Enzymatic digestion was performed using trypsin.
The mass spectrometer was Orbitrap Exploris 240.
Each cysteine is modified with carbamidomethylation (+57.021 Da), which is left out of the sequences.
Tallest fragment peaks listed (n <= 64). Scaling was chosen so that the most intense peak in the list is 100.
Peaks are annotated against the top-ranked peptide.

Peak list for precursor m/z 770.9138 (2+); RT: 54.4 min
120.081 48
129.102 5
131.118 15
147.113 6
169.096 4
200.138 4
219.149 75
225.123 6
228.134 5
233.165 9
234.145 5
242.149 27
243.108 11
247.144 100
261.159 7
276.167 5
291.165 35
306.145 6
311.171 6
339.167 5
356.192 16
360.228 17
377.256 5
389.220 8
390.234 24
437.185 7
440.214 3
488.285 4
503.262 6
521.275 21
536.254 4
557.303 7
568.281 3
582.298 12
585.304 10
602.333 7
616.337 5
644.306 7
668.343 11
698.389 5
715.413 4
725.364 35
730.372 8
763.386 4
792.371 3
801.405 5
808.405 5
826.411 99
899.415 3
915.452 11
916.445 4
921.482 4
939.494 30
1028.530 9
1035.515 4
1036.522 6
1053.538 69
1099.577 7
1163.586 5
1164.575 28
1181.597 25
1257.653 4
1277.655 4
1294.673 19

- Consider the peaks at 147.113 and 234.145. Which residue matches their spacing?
  Spacing 87.032 -> serine (S), residue mass 87.032.

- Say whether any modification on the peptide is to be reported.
  No, nothing to report.

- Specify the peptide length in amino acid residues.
  Peptide length = 14 residues.

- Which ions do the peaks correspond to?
  120.081 [imm F]; 129.102 [y1-18]; 147.113 [y1]; 200.138 [NI-28 internal]; 219.149 [a2]; 228.134 [NI internal]; 233.165 [FL-28 internal]; 234.145 [y2]; 242.149 [LQ internal]; 243.108 [QN internal]; 247.144 [b2]; 261.159 [FL internal]; 291.165 [y3]; 306.145 [TGF internal]; 356.192 [LQN internal]; 360.228 [b3]; 389.220 [FLQ internal]; 390.234 [y4]; 437.185 [TGFM internal]; 488.285 [b4]; 503.262 [y5-18]; 521.275 [y5]; 582.298 [y11-18^2]; 585.304 [b5-17]; 602.333 [b5]; 668.343 [y6]; 698.389 [b6-17]; 715.413 [b6]; 725.364 [y7]; 808.405 [y8-18]; 826.411 [y8]; 921.482 [y9-18]; 939.494 [y9]; 1053.538 [y10]; 1163.586 [y11-18]; 1164.575 [y11-17]; 1181.597 [y11]; 1277.655 [y12-17]; 1294.673 [y12]

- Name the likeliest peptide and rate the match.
  VFLQNITGFMVGSK
ID confidence: 99%
Other possibilities: none found

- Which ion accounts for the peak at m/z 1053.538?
  m/z 1053.538 is identified as y10, representing the last 10 residues (NITGFMVGSK), charge 1+.

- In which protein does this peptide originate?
  Propionyl CoA carboxylase beta subunit (lpg1827, Q5ZUH1, Legionella pneumophila), residues 371 to 384.